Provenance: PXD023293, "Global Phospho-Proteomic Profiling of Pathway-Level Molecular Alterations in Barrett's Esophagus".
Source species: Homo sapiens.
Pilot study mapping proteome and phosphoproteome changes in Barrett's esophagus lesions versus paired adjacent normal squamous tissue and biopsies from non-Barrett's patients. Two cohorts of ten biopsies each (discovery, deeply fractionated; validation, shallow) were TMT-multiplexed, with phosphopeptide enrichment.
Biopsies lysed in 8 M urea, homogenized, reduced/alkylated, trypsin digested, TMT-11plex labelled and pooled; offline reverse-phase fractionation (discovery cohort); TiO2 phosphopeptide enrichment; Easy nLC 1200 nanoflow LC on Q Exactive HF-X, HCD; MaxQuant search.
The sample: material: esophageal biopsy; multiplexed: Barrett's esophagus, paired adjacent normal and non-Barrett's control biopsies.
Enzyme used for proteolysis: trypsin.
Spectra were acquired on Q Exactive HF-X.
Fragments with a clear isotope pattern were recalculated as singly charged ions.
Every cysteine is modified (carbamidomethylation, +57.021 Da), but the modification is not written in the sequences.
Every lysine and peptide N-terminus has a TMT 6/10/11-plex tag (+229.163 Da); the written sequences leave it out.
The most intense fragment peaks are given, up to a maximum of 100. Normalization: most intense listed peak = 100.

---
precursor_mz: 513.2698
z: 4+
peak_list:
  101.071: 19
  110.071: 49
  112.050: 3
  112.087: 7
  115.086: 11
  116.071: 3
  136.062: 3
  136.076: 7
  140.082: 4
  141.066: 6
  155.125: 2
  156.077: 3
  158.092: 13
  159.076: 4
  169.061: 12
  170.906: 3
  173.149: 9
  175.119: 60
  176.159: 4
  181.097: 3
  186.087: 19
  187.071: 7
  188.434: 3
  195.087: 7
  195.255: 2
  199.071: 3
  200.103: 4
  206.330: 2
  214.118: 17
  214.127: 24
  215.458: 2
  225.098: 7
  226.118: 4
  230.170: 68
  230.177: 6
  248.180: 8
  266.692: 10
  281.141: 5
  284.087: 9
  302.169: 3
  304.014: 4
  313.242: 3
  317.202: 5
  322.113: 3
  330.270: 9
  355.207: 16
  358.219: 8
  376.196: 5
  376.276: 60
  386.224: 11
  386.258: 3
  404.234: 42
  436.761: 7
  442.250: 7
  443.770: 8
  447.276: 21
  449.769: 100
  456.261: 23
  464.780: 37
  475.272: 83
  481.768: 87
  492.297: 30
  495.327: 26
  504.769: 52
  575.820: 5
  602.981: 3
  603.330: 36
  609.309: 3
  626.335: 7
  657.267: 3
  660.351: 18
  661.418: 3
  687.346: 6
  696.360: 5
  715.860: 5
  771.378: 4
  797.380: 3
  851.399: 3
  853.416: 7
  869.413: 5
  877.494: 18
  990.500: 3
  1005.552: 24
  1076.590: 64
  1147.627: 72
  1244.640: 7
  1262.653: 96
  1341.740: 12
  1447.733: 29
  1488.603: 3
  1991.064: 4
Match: SSAQGQDAAQSEEKR (confidence 0.99)
Mods: only the fixed ones
Molecular formula: C77[13C]8H142N24[15N]2O32
Monoisotopic mass: 2049.0493 Da
Protein: Cornulin (CRNN, Q9UBG3)
Position in protein: 465-479
Neutral mass: 2049.050 Da
Specificity: one end was not made by the enzyme
Residues whose order the peaks leave open: S11-E12
Fragment matches: 101.071 = immonium Q; 112.087 = immonium R-NH3; 141.066 = internal SA-H2O; 158.092 = y1-NH3+; 159.076 = internal SA; 175.119 = y1+; 186.087 = internal QG; 187.071 = internal DA; 200.103 = internal AQ; 230.170 = tag ion; 266.692 = y2++; 317.202 = b1+; 386.224 = b2-H2O+; 404.234 = b2+; 447.276 = a3+; 475.272 = b3+; 603.330 = b4+; 660.351 = b5+; 661.418 = y3+; 687.346 = y10-NH3++; 715.860 = y11-NH3++; 771.378 = b6-NH3+; 877.494 = y5+; 1005.552 = y6+; 1076.590 = y7+; 1147.627 = y8+; 1244.640 = y9-H2O+; 1262.653 = y9+; 1447.733 = y11+